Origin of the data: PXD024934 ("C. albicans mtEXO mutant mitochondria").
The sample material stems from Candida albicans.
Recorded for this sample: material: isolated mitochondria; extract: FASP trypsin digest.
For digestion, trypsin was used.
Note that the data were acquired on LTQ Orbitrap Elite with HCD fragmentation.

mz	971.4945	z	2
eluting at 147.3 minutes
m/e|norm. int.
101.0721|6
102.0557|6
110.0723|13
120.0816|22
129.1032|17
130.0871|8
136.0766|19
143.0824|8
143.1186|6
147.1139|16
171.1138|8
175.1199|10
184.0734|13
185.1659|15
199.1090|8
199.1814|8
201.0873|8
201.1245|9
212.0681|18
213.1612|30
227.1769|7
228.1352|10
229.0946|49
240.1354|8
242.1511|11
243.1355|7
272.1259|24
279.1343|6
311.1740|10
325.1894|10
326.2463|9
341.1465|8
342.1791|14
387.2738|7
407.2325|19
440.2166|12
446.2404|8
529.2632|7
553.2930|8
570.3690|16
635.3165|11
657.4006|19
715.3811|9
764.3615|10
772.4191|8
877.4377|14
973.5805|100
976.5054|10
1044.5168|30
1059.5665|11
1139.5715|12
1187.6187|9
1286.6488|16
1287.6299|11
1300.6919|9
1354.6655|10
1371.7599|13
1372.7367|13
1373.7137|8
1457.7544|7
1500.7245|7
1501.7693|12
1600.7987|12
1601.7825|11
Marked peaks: y1+ (147.1139), y3+ (407.2325), y5+ (635.3165), y6+ (764.3615), y7+ (877.4377), y8+ (976.5054), y9+ (1139.5715), y10+ (1286.6488), y14+ (1600.7987), b2+ (229.0946), b3+ (342.1791), y1-H2O+ (129.1032), y1-NH3+ (130.0871), b2-NH3+ (212.0681), immonium E (102.0557), immonium F (120.0816), immonium Y (136.0766)
Candidates, best first:
#1 NNLGSGIFYVLENNPYK | 99%
Modified residues: none
Precursor error: +5.8 ppm
Backbone bonds with an ion: 10 of 16
Source protein: Faa2-1p (FAA2-1, A0A1D8PHL1)
Species: Candida albicans
Measured neutral mass: 1940.974 Da
Residues the ladder does not order: G4-I7, P15-Y16
Further peaks fit a co-eluting peptide: AAELSVALQSTVDSPLNVK (2+), giving b2+ (143.0824), b3+ (272.1259), y6+ (657.4006), y7+ (772.4191), y10+ (1059.5665), y13+ (1371.7599)